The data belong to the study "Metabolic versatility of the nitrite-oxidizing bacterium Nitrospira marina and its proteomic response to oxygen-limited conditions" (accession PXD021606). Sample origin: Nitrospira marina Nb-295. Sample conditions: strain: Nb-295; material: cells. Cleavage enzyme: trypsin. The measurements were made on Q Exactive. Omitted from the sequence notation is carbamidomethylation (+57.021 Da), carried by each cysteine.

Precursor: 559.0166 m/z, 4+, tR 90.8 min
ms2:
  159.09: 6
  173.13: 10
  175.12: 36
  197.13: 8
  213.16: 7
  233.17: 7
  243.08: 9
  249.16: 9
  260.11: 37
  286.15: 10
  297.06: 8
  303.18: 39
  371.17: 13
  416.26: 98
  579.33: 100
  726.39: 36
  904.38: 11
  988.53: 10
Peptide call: MQGSSLPEHETYFFYLQR
Conf.: 90%
Next best: none
Bond coverage: 6 of 17
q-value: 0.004
From protein: Nitrite oxidoreductase beta subunit (nxrB, U6BKS5)
Order not fixed by the main ion series: M1-Q2, G3-F13
Peak identities: y1 175.12, b2-NH3 243.08, b2 260.11, y2-NH3 286.15, y2 303.18, y3 416.26, y4 579.33, y5 726.39